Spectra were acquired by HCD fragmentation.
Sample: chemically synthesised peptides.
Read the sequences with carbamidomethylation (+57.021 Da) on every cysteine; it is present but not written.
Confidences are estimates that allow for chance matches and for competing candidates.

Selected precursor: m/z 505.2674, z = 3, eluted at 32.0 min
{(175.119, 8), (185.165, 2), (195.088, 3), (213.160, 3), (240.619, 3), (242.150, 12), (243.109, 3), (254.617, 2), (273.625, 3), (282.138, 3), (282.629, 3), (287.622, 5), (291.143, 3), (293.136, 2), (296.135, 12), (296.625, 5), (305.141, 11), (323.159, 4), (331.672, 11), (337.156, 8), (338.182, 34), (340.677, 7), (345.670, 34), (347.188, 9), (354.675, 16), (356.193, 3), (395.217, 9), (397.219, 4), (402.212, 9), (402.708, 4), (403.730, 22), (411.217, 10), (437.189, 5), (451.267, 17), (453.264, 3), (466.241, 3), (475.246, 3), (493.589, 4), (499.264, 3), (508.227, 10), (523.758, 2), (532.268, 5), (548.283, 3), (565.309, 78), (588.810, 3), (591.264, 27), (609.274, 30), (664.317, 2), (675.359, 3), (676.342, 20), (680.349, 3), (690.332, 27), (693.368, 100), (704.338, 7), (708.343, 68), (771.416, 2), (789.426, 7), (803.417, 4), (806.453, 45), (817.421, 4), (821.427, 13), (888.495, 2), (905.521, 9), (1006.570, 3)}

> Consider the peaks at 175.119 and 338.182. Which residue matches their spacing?
Observed difference: 163.063. Matching residue: tyrosine (Y). Residue mass: 163.063.

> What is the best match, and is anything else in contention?
GHNQATVLQNLYR (0.99)

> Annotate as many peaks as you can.
* 175.119 = y1 +R
* 338.182 = y2 +Y
* 451.267 = y3 +L
* 565.309 = y4 +N
* 693.368 = y5 +Q
* 347.188 = y5(2+)
* 806.453 = y6 +L
* 403.730 = y6(2+)
* 905.521 = y7 +V
* 453.264 = y7(2+)
* 1006.570 = y8 +T
* 195.088 = b2 +GH
* 437.189 = b4 +NQ
* 508.227 = b5 +A
* 254.617 = b5(2+)
* 609.274 = b6 +T
* 305.141 = b6(2+)
* 708.343 = b7 +V
* 354.675 = b7(2+)
* 821.427 = b8 +L
* 411.217 = b8(2+)
* 475.246 = b9(2+) +Q
* 532.268 = b10(2+) +N
* 588.810 = b11(2+) +L
* 548.283 = y4-NH3
* 676.342 = y5-NH3
* 789.426 = y6-NH3
* 395.217 = y6-NH3(2+)
* 888.495 = y7-NH3
* 591.264 = b6-H2O
* 296.135 = b6-H2O(2+)
* 296.625 = b6-NH3(2+)
* 690.332 = b7-H2O
* 345.670 = b7-H2O(2+)
* 803.417 = b8-H2O
* 402.212 = b8-H2O(2+)
* 402.708 = b8-NH3(2+)
* 466.241 = b9-H2O(2+)
* 523.758 = b10-NH3(2+)
* 680.349 = a7
* 499.264 = precursor-H2O(3+)
* 185.165 = int VL-CO
* 213.160 = int VL
* 242.150 = int LQ
* 243.109 = int NQ
* 356.193 = int LQN

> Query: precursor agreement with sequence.
The theoretical value, m/z 505.2672, yields a relative error of +0.4 ppm.